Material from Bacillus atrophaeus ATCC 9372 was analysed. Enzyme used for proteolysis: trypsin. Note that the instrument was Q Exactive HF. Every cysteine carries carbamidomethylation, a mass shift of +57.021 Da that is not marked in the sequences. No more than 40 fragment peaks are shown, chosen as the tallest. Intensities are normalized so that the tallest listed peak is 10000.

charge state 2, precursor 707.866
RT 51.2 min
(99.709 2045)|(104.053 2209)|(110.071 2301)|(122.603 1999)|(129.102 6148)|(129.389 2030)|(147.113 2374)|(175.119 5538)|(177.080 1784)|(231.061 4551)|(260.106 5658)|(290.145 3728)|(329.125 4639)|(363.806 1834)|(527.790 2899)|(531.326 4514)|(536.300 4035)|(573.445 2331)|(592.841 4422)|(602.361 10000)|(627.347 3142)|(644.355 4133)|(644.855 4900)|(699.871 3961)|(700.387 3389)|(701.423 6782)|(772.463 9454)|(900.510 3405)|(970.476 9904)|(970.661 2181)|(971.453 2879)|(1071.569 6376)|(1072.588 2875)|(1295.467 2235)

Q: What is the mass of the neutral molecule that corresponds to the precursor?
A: From (m/z − 1.00728) × 2 we get 1413.717 Da.

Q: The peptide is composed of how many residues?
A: 13 amino acid residues.

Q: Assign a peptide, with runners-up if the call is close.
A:
- DDLGNQAVALKDR 99%

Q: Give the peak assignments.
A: 175.119: y(1), 290.145: y(2), 531.326: y(4), 602.361: y(5), 701.423: y(6), 772.463: y(7), 900.510: y(8), 1071.569: y(10), 536.300: y(10)^2, 592.841: y(11)^2, 231.061: b(2), 527.790: y(10)-NH3^2